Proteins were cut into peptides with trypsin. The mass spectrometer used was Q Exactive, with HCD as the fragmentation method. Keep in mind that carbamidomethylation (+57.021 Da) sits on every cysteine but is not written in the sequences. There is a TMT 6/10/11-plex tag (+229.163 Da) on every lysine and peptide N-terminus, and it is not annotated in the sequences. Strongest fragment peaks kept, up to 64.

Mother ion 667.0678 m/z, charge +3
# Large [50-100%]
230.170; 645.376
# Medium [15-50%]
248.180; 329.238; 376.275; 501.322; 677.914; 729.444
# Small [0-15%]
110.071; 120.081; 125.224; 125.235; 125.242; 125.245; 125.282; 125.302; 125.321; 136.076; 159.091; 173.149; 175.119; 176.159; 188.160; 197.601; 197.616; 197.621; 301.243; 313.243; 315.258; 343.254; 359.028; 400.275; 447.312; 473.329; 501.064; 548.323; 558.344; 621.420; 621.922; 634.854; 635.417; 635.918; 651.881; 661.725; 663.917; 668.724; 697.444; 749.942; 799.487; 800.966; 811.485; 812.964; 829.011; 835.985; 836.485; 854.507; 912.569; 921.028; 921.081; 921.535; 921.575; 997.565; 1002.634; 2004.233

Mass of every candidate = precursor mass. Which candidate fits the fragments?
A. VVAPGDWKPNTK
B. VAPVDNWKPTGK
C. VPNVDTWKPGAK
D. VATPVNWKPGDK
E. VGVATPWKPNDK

D, peptide VATPVNWKPGDK. b and y ions that find a matching peak: 3 for A, 4 for B, 4 for C, 14 for D and 3 for E.

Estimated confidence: very strong
Assignments: 230.17 (intact tag), 645.38 (y4+), 376.28 (y1+), 501.32 (b3+), 677.91 (b8++), 329.24 (b1+), 400.28 (b2+), 749.94 (y9++), 301.24 (a1+), 811.49 (b6+), 159.09 (Imm-W), 836.49 (y11++ 13C), 651.88 (y7++), 854.51 (internal PVNWK), 548.32 (y3+), 835.99 (y11++), 473.33 (a3+), 697.44 (b5+), 1002.63 (y5+), 997.57 (b7+)
Further peaks fit a co-eluting peptide: LQSLQLKPGQAK, 3+, precursor 666.76. Ions: 447.31 (y2+), 558.34 (b3+), 729.44 (y5+), 799.49 (b5+), 912.57 (b6+)